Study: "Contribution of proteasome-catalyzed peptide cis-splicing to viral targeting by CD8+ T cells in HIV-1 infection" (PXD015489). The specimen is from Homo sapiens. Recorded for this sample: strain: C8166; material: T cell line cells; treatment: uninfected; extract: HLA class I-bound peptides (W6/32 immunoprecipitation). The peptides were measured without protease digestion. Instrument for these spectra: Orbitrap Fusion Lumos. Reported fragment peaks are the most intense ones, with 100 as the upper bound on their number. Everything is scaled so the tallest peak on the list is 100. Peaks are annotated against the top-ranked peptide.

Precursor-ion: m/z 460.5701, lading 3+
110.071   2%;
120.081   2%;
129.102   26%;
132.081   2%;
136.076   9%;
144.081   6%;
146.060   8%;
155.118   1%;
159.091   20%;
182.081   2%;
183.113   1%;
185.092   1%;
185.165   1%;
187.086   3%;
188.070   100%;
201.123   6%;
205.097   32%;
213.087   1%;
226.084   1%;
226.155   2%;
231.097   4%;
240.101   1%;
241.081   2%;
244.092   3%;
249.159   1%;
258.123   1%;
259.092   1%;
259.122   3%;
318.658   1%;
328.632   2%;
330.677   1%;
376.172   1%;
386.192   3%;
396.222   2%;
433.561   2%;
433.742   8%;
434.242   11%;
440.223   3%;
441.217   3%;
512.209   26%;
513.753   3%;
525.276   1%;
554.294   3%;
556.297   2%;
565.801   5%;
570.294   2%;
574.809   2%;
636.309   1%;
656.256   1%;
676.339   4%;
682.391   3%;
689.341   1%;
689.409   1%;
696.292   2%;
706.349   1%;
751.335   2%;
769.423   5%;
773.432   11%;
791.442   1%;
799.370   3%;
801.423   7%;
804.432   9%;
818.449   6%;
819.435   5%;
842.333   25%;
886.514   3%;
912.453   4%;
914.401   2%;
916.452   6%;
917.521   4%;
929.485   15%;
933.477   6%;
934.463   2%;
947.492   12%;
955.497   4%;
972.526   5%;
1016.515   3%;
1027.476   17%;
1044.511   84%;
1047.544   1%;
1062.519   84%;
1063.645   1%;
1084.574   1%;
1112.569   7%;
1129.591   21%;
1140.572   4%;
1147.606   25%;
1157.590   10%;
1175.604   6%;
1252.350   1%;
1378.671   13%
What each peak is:
* 136.076 = Imm-Y
* 159.091 = Imm-W
* 185.092 = b3-H2O²⁺
* 187.086 = y1-H2O
* 205.097 = y1
* 231.097 = a2
* 241.081 = b2-H2O
* 259.092 = b2
* 525.276 = b4-H2O
* 706.349 = b5
* 791.442 = a6
* 801.423 = b6-H2O
* 819.435 = b6
* 929.485 = b7-H2O
* 947.492 = b7
* 1044.511 = b8-H2O
* 1062.519 = b8
* 1147.606 = a9
* 1157.590 = b9-H2O
* 1175.604 = b9
Peptide call: EEKRYLQDIW [99%]
PTMs: none
Theoretical neutral mass: 1378.6881 Da
Intensity explained: 43%
Cleavages seen: 6 of 9
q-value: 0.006
Protein match: Methionine synthase reductase (MTRR, Q9UBK8)
Taxon: Homo sapiens
Observed mass: 1378.688 Da